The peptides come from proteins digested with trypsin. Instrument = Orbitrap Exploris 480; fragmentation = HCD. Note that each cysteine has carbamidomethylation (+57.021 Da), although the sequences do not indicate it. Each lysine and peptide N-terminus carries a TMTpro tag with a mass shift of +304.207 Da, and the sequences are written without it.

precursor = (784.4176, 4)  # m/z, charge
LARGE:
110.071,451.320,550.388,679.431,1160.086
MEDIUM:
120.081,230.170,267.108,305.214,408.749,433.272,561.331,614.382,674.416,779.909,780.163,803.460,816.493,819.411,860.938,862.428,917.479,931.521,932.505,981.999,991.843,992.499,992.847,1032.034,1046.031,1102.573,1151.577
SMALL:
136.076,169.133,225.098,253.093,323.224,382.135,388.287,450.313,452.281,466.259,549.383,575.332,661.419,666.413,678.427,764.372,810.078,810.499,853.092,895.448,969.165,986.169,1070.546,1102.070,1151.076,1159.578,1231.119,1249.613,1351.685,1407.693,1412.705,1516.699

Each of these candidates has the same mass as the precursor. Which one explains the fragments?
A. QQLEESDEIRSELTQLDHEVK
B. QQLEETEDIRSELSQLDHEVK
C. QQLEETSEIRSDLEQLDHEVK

Option: C; peptide: QQLEETSEIRSDLEQLDHEVK.

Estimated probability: 99%
Peak annotations:
y1 451.32
y2 550.39
y3 679.43
y4 816.49
y4^2 408.75
y5 931.52
y5^2 466.26
y16^2 1102.07
y18^2 1231.12
y20^2 1351.69
b1 433.27
b2 561.33
b3 674.42
b4 803.46
b5 932.51
b8 1249.61
b12^2 860.94
b13^2 917.48
b14^2 982.00
b15^2 1046.03
b16^2 1102.57
b17^2 1160.09
b18^3 819.41
b19^3 862.43
b20^3 895.45
y3-H2O 661.42
b17-H2O^2 1151.08
b17-NH3^2 1151.58
p-H2O^4 779.91
p-NH3^4 780.16
int DH-CO 225.10
int DH 253.09
int HE 267.11
int DHE 382.14
imm(H) 110.07
intact tag 305.21